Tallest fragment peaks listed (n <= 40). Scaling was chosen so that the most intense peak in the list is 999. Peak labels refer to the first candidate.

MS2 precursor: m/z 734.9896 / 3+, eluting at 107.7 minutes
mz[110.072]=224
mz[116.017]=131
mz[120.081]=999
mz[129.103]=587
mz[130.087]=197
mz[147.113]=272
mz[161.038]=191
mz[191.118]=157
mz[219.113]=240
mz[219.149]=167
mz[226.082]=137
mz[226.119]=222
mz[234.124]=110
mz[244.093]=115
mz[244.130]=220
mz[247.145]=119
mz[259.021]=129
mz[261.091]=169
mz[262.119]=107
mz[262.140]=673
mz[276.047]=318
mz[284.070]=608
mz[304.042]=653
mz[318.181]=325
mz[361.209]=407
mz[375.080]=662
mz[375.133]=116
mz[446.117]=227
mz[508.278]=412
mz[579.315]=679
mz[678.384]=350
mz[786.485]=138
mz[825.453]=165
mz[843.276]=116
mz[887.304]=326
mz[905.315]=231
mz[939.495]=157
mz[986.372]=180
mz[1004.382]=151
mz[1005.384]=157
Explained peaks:
147.113,y1
262.140,y2
1004.382,b9
129.103,y1-H2O
130.087,y1-NH3
244.130,y2-H2O
226.119,b2-NH3
986.372,b9-H2O
1005.384,b9 iso1
Assignment: KNDQDNN(deam)SSMIDISYSQDK (20%) or KNDQDN(deam)NSSMIDISYSQDK (20%) or KNDQ(deam)DNNSSMIDISYSQDK (10%) or KN(deam)DQDNNSSMIDISYSQDK (10%)

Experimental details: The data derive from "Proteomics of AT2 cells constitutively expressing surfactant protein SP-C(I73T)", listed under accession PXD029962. Organism of origin: Mus musculus. Recorded for this sample: strain: C57BL/6J; material: isolated lung alveolar type 2 cells; genotype: Sftpc I73T knock-in with Emc3 deletion in AT2 cells (I73T/CreERT;Emc3 flox/flox). enzyme=trypsin. MS2 spectra: HCD, acquired on Q Exactive HF.